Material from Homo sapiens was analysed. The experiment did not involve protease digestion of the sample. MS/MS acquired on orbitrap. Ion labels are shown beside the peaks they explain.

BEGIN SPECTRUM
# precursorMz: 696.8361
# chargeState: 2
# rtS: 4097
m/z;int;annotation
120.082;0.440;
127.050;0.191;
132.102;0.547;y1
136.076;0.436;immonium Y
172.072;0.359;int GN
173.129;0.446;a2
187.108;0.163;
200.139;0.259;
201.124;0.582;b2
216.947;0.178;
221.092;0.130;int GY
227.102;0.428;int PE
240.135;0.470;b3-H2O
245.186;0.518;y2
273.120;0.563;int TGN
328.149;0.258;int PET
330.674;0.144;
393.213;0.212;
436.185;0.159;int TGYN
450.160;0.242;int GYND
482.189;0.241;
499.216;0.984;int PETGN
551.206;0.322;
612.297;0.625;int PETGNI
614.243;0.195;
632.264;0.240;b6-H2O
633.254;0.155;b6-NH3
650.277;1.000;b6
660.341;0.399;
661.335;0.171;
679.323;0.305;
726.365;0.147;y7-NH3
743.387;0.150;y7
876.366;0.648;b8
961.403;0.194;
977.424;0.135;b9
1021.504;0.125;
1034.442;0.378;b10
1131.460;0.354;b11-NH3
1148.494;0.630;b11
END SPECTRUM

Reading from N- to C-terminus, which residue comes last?
Leucine or isoleucine, i.e. L/I.

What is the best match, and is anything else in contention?
VTGYNDPETGNII
Conf.: 0.99

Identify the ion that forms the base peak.
The peak at m/z 650.277 is the ion b6, which here means the first 6 residues (VTGYND), charge 1+.